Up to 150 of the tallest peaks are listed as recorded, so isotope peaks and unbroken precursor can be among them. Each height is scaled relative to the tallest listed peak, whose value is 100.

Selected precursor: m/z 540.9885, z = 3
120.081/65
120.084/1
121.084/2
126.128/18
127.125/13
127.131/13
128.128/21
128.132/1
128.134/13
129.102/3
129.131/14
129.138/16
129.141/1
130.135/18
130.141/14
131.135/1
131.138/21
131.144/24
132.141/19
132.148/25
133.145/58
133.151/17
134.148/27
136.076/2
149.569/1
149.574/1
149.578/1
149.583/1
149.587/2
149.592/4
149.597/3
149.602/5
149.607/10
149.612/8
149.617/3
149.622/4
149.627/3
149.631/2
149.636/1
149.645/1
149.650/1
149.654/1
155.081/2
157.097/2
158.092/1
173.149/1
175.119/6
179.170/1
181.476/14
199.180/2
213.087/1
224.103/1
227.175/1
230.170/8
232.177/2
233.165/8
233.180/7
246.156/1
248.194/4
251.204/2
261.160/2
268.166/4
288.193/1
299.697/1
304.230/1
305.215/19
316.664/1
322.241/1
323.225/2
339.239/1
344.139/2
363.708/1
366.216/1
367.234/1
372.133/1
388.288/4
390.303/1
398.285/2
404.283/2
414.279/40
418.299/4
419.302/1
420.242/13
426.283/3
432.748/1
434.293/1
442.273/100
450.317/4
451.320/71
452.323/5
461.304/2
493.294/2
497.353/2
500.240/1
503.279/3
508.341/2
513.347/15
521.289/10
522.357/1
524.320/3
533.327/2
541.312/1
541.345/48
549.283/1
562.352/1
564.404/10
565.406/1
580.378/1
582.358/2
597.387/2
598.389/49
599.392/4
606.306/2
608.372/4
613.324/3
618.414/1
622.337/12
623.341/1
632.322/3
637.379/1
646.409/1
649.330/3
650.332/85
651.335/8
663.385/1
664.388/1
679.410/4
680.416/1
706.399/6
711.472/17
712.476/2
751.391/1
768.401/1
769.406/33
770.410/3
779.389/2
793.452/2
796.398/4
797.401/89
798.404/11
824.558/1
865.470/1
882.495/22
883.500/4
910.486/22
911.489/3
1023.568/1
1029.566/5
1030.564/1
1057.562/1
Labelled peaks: 451.320 is y1 +K(tmtpro), 598.389 is y2 +F, 299.697 is y2(2+), 711.472 is y3 +L, 824.558 is y4 +I, 420.242 is b1 +(tmtpro)-D, 521.289 is b2 +T, 650.332 is b3 +E, 797.401 is b4 +F, 910.486 is b5 +I, 1023.568 is b6 +L, 434.293 is y1-NH3, 580.378 is y2-H2O, 503.279 is b2-H2O, 632.322 is b3-H2O, 779.389 is b4-H2O, 493.294 is a2, 622.337 is a3, 769.406 is a4, 882.495 is a5, 199.180 is int. IL-CO, 227.175 is int. IL, 233.165 is int. FI-CO, 261.160 is int. FI, 120.081 is Imm-F, 305.215 is cleaved tag, 126.128 is tag reporter, 127.125 is tag reporter, 127.131 is tag reporter, 128.128 is tag reporter, 128.132 is tag reporter, 128.134 is tag reporter, 129.131 is tag reporter, 129.138 is tag reporter, 129.141 is tag reporter, 130.135 is tag reporter, 130.141 is tag reporter, 131.135 is tag reporter, 131.138 is tag reporter, 131.144 is tag reporter, 132.141 is tag reporter, 132.148 is tag reporter, 133.145 is tag reporter, 133.151 is tag reporter, 134.148 is tag reporter, 121.084 is Imm-F M+1, 452.323 is y1 M+1, 599.392 is y2 M+1, 623.341 is a3 M+1, 651.335 is b3 M+1, 712.476 is y3 M+1, 770.410 is a4 M+1, 798.404 is b4 M+1, 883.500 is a5 M+1, 911.489 is b5 M+1
Sequence: (tmtpro)-DTEFILFK(tmtpro)
Assignment confidence: high, 99%
Formula: C65[13C]14H123N11[15N]4O20 | Monoisotopic mass: 1619.9420 Da | Explained intensity: 68% | Cleavages seen: 7 of 7 | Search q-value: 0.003

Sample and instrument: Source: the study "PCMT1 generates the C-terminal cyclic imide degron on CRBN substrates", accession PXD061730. The study covers Homo sapiens and Mus musculus. The study tests whether the enzyme PCMT1 forms the C-terminal cyclic imide degron recognised by cereblon (CRBN), and how PCMT1 and CRBN regulate substrates such as GLUL and PPA1. The deposited runs are high-pH fractions of one TMT-multiplexed proteome of hippocampus from wild-type and Crbn knockout mice, with 4 mice per genotype. Conditions of this sample: run type: fraction series; material: hippocampus; tmt channels: wild type and Crbn knockout mice (4 each); fraction: 14. Proteins were digested with trypsin. Instrument = Orbitrap Eclipse; fragmentation = HCD.